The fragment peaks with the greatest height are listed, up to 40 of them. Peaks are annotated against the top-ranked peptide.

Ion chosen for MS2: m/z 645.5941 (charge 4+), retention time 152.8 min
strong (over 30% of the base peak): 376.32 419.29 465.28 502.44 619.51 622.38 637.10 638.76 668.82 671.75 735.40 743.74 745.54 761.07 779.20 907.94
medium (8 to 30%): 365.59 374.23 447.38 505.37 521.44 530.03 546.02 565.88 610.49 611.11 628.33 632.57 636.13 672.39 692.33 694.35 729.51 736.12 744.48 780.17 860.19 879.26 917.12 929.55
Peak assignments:
374.23  y4++
376.32  y1
505.37  y2
546.02  y7++
565.88  b9++
619.51  y8++
622.38  b10++
668.82  y9++
671.75  b11++
745.54  b12++
761.07  y11++
907.94  b15-H2O++
Plausible peptides:
- [TMT6plex]-AEDNADTLALVFETLNQEK[TMT6plex] (0.90)
Modifications: a TMT 6/10/11-plex tag on the N-terminus and a TMT 6/10/11-plex tag on K19
Formula: C107[13C]8H185N25[15N]2O39
Precursor error: -2.3 ppm
Intensity explained: 36%
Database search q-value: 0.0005
Species: Sparus aurata
Order not shown by the fragments: A1-L8, E13-L15, N16-Q17

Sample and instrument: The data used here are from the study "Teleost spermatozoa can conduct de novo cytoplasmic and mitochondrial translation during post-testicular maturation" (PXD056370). Organism: Sparus aurata. FACS-isolated cells or sperm lysed in SDS; FASP tryptic digestion; TMT 6-plex (whole cell) or 10-plex (nuclear) labelling; SCX or high-pH RP fractionation; nanoLC-MS/MS on LTQ-Orbitrap XL (CID/HCD) or Orbitrap Fusion Lumos (SPS-MS3). The proteins underwent trypsin digestion. The fragmentation method was CID. Fragments were measured at unit resolution, so match them within 0.5 m/z.